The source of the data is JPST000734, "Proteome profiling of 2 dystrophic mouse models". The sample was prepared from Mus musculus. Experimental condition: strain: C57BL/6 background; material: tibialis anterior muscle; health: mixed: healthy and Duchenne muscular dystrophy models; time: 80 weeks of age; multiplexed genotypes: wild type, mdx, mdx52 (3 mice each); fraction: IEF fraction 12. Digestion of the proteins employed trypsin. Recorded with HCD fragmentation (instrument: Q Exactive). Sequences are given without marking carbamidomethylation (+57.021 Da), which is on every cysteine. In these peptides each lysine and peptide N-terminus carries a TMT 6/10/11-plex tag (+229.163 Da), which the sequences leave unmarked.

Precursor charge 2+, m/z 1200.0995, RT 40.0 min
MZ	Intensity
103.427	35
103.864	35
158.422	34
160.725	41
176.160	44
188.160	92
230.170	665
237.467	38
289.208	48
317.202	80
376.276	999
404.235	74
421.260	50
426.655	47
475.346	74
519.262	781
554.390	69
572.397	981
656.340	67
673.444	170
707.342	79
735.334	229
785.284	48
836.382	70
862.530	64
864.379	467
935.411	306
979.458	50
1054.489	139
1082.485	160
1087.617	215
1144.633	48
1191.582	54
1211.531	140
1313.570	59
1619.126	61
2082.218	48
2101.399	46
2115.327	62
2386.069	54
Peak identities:
tag ion	230.17
a1+	289.21
b1+	317.20
y1+	376.28
b2+	404.24
y2+	475.35
b3+	519.26
y3-H2O+	554.39
y3+	572.40
y4+	673.44
a5+	707.34
b5+	735.33
a6+	836.38
b6+	864.38
b7+	935.41
a8+	1054.49
b8+	1082.49
y8+	1087.62
prec-NH3++	1191.58
b9+	1211.53
Rank 1: SSDSEEAFETPESTTPVK
Match confidence: very high, 99%
Modified residues: only the fixed ones; Theoretical neutral mass: 2398.1793 Da; Precursor mass error: +2.1 ppm; Intensity explained: 85%; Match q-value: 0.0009; Protein: Transforming acidic coiled-coil-containing protein 2 (Tacc2, Q9JJG0); Taxon: Mus musculus; Neutral mass: 2398.184 Da